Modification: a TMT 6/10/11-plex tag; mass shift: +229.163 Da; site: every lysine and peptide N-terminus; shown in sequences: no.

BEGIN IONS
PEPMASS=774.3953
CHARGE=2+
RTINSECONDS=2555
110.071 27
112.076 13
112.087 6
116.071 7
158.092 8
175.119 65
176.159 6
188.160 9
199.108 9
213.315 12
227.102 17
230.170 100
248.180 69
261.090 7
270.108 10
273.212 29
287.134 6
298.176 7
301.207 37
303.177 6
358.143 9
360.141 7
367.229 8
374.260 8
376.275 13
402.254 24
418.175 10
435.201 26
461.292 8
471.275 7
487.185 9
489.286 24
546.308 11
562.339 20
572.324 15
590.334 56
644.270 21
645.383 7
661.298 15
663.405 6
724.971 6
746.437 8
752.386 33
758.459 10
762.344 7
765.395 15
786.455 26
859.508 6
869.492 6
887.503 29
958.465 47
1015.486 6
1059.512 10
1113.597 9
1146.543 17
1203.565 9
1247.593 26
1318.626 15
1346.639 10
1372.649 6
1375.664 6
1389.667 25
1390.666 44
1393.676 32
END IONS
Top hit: ATSTPVTPEMER
Probability: 99%
Mods: only the fixed ones; Mass error: -6.7 ppm; Bonds covered: 8 of 11; Source protein: Nebulin (NEB, F6U1P4); Location: 7776-7787; Protein's organism: Equus caballus
Interpreted peaks: y_1 at 175.119, y_3 at 435.201, y_5 at 661.298, y_6 at 762.344, y_8 at 958.465, y_9 at 1059.512, y_10 at 1146.543, y_11 at 1247.593, b_1 at 301.207, b_2 at 402.254, b_3 at 489.286, b_4 at 590.334, b_6 at 786.455, b_7 at 887.503, b_9 at 1113.597, y_1-NH3 at 158.092, y_2-NH3 at 287.134, y_3-NH3 at 418.175, y_5-NH3 at 644.270, b_3-H2O at 471.275, b_4-H2O at 572.324, b_7-H2O at 869.492, a_1 at 273.212, a_2 at 374.260, a_3 at 461.292, a_4 at 562.339, a_6 at 758.459, a_7 at 859.508, prec-H2O++ at 765.395, int. TP at 199.108, int. PE at 227.102, int. EM at 261.090, int. TPV at 298.176, int. PEM at 358.143, int. PEME at 487.185, Imm-R-NH3 at 112.087, whole tag at 230.170

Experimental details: Biological source: Equus caballus. Experimental condition: strain: Warmblood; material: gluteus medius muscle; mixed groups: myofibrillar myopathy and control horses in one TMT10 set; extract: RIPA buffer protein extract, tryptic peptides. Cleaved with trypsin. The instrument in this experiment was Q Exactive HF.